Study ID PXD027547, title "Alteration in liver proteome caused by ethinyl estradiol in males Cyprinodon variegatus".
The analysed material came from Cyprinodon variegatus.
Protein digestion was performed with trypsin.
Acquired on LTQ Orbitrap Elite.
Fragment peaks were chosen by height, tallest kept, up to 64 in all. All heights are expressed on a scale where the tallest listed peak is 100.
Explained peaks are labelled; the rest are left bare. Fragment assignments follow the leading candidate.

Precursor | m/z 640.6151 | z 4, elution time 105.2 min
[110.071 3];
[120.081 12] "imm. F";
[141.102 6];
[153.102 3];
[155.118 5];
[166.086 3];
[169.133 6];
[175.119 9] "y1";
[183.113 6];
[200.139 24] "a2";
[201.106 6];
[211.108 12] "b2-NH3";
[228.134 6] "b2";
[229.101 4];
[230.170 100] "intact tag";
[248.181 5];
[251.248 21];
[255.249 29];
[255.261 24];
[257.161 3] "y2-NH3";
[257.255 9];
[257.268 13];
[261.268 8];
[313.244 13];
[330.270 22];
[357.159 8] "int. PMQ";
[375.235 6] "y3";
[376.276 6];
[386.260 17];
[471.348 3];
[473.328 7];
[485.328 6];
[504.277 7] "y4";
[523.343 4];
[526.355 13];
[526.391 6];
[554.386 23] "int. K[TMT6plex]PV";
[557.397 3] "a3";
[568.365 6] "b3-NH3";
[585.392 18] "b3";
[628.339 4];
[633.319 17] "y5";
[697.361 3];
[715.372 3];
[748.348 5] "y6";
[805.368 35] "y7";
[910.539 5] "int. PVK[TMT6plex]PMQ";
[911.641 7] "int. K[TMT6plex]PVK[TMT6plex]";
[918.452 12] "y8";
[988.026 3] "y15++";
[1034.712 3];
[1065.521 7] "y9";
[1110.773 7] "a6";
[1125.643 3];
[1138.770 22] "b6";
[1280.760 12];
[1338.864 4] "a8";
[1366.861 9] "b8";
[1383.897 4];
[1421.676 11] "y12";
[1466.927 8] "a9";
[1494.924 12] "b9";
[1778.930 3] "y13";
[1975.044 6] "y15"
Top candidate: NLK[TMT6plex]PVK[TMT6plex]PMQFLGDEETVR
Chance of being right: 99%
Chemical formula: C109[13C]8H193N27[15N]2O32S
Calculated mass: 2558.4296 Da
Error: +0.7 ppm
Cleavages seen: 13 of 17
Precursor neutral mass: 2558.431 Da